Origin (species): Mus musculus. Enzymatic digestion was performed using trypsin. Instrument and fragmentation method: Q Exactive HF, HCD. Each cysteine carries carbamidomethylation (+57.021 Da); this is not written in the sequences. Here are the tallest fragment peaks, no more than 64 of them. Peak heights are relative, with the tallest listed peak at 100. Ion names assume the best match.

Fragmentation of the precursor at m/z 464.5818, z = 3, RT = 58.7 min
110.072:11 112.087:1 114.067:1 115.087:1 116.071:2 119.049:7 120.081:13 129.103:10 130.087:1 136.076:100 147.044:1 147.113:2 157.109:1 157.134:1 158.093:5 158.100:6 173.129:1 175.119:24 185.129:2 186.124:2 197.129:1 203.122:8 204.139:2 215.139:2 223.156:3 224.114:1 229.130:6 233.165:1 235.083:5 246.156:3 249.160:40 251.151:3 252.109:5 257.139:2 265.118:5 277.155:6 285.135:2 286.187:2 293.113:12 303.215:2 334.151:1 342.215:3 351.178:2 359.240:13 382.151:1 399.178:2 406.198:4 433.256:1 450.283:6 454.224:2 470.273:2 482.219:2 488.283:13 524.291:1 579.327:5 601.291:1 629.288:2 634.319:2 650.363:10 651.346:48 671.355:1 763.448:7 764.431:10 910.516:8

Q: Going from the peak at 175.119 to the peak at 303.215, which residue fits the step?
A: That is a gap of 128.096, so it matches lysine (K) (residue mass 128.095).

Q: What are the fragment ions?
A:
175.119: y1
303.215: y2
450.283: y3
579.327: y4
650.363: y5
763.448: y6
910.516: y7
524.291: y8^2
482.219: b4
629.288: b5
157.109: y1-18
158.093: y1-17
286.187: y2-17
433.256: y3-17
203.122: a2
454.224: a4
601.291: a5
351.178: int. VNH
399.178: int. NHF
110.072: imm(H)
112.087: imm(R-17)
120.081: imm(F)

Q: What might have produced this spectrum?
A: MVNHFIAEFKR 0.99
Looks chimeric with: YLYEIAR (2+, m/z 464.25): y2 246.156, b2 277.155, y3 359.240, y4 488.283, y5 651.346, y6 764.431